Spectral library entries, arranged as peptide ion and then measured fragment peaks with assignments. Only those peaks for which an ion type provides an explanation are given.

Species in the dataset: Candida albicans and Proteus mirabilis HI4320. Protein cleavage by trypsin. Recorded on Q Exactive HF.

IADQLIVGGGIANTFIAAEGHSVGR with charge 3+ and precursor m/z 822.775
120.081 974 Imm-F
157.133 358 a(2)
175.118 410 y(1)
185.129 596 b(2)
187.072 210 int(AD)
227.176 317 int(LI)
232.139 231 y(2)
242.150 310 int(QL)
244.092 578 int(DQ)
300.158 281 b(3)
315.130 470 int(ADQ)
357.176 468 int(DQL)
418.238 318 y(4)
428.213 474 b(4)
541.298 500 b(5)
612.320 742 y(6)
741.360 341 y(7)
812.395 427 y(8)
883.435 999 y(9)
996.519 496 y(10)
1143.571 580 y(11)
1358.675 303 y(13)
P(correct): 0.99

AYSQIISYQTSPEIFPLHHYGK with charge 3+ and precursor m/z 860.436
120.081 82 Imm-F
129.103 67 y(1)-H2O
136.076 999 Imm-Y
147.113 75 y(1)
198.087 57 int(SQ-H2O)
207.112 550 a(2)
214.155 69 int(QI-CO)
216.098 408 int(SQ)
223.108 177 int(YS-CO)
227.102 184 int(PE)
235.107 323 b(2)
242.151 84 int(QI)
251.102 76 int(YS)
275.126 77 int(HH)
292.129 133 int(YQ)
314.135 68 int(SPE)
321.156 102 y(5)++
329.182 159 int(SQI)
340.186 101 int(PEI)
367.194 79 y(3)
379.162 118 int(YSQ)
432.188 73 b(4)-H2O
450.201 70 b(4)
504.255 128 y(4)
641.309 135 y(5)
851.452 276 y(7)
998.514 164 y(8)
1111.586 55 y(9)
1337.691 148 y(11)
1424.725 75 y(12)
P(correct): 0.99